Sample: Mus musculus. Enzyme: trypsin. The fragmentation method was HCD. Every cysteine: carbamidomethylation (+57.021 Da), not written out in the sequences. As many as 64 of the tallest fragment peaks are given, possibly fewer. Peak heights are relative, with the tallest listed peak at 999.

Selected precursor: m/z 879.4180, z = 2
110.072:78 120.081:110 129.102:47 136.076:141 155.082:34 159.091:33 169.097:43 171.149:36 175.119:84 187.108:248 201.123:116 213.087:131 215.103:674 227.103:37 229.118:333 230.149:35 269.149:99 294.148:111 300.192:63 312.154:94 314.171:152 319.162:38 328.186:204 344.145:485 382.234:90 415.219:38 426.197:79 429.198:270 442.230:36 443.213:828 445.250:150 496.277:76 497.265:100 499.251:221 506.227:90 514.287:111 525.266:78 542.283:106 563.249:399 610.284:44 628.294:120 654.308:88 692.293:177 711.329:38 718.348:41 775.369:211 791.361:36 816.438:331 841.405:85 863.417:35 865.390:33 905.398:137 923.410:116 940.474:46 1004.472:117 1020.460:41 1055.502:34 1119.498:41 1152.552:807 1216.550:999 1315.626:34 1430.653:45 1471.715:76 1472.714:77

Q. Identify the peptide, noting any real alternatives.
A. {"VDIDVPDVNVEGPDM(ox)K": "almost certain"}

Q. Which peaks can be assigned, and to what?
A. y1-H2O at 129.102 | int GP at 155.082 | a2 at 187.108 | int DI-CO at 201.123 | int PD at 213.087 | b2 at 215.103 | int DI at 229.118 | y2-CH4SO at 230.149 | y2 at 294.148 | a3 at 300.192 | int DVP at 312.154 | b3 at 328.186 | int DID at 344.145 | a4 at 415.219 | int PDVN at 426.197 | y4-CH4SO at 442.230 | b4 at 443.213 | y5-CH4SO at 499.251 | y4 at 506.227 | a5 at 514.287 | int PDVNV at 525.266 | b5 at 542.283 | y5 at 563.249 | y6-CH4SO at 628.294 | int PDVNVE at 654.308 | y6 at 692.293 | y7 at 791.361 | y8-CH4SO at 841.405 | y8 at 905.398 | y9-CH4SO at 940.474 | y9 at 1004.472 | y10-CH4SO at 1055.502 | y10 at 1119.498 | y11-CH4SO at 1152.552 | y11 at 1216.550 | y12 at 1315.626 | y13 at 1430.653